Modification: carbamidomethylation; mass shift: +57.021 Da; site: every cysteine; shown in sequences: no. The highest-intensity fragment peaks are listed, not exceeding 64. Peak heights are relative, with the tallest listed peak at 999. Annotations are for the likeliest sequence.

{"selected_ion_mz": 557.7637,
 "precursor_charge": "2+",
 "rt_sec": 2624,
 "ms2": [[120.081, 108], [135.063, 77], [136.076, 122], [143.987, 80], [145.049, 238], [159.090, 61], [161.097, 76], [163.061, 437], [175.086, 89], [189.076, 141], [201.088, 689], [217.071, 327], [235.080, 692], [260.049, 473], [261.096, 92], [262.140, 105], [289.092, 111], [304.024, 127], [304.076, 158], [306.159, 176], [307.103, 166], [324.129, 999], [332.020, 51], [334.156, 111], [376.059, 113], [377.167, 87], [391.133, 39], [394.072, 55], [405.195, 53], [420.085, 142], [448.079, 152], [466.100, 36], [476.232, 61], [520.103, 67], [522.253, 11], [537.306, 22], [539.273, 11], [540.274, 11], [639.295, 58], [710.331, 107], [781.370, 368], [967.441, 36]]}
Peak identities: Imm-F = 120.081; Imm-Y = 136.076; Imm-W = 159.090; y2 = 262.140; a2 = 306.159; b2 = 334.156; y3 = 377.167; b3 = 405.195; b4 = 476.232; b5 = 639.295; y6 = 710.331; y7 = 781.370; y8 = 967.441
Rank 1: FWAAYVDDK
Conf.: 0.99
Calculated monoisotopic mass: 1113.5131 Da
Precursor error: -0.2 ppm
Explained intensity: 20%
Bonds covered: 7 of 8
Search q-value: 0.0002
Order not fixed by the main ion series: D8-K9

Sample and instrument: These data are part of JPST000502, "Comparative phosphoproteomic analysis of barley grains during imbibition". The study asks how after-ripening, which reduces grain dormancy, changes phosphosignaling in barley embryos during water imbibition. Freshly harvested and after-ripened half-grains were imbibed for 0, 1, 3 and 10 h, and the phosphoproteomes of the dissected embryos were compared. Sample conditions: organism: Hordeum vulgare; strain: Golden Promise; material: embryo; extract: phosphopeptide enrichment (HAMMOC, titania). The digesting enzyme was trypsin. MS/MS acquired on TripleTOF 5600.